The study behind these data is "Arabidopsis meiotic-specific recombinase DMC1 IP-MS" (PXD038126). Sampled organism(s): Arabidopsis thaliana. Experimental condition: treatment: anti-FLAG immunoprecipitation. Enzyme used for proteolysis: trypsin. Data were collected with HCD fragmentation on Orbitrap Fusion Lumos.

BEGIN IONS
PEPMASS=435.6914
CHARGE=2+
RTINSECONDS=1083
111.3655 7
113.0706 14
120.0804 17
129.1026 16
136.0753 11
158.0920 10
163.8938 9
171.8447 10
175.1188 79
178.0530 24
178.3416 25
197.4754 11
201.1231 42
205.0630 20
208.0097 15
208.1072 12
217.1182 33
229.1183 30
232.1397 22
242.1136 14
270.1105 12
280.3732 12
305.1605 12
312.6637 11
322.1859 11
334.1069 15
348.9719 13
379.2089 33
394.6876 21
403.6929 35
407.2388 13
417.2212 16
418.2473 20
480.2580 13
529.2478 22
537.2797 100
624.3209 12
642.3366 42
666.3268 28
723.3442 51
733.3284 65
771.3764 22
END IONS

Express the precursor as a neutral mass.
(m/z − 1.00728) × 2 = 869.368 Da.

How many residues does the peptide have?
Length: 8 residues.

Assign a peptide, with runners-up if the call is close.
M[Oxidation]GEGTFGR (confidence 0.99)

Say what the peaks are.
y5: 537.2797
y1: 175.1188
y7: 723.3442
precursor-CH4SO++: 403.6929
y3: 379.2089
y6: 666.3268
y2: 232.1397
b2: 205.0630
imm(F): 120.0804
b3: 334.1069
y4: 480.2580
b3-CH4SO: 270.1105
y1-NH3: 158.0920

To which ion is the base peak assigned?
The peak at m/z 537.2797 belongs to y5, i.e. the last 5 residues (GTFGR), charge 1+.

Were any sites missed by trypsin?
No, none.

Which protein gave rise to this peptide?
Serine/threonine-protein kinase AFC3 (AFC3, P51568), residues 77 to 84; number of other genes with the same peptide: 4.